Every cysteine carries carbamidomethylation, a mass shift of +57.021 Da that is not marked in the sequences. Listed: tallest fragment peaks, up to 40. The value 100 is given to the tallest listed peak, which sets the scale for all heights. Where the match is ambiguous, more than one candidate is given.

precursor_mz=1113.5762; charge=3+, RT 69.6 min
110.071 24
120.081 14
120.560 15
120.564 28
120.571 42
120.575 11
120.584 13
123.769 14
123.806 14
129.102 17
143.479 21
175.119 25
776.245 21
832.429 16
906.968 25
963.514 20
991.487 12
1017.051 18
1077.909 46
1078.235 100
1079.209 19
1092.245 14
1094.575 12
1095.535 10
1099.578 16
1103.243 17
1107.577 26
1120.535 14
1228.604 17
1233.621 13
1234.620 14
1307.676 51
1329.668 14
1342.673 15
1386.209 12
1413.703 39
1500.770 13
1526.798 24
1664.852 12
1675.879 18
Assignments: no assignments
Matches: no confident match
Precursor neutral mass: 3337.707 Da

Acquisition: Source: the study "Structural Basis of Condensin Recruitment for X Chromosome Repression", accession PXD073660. Taxonomy: Caenorhabditis elegans. Conditions of this sample: treatment: BS3 cross-linking; dose: 0.5 mM BS3; extract: in-gel trypsin digest of cross-linked bands. Digestion was done with trypsin. The instrument used was Orbitrap Ascend.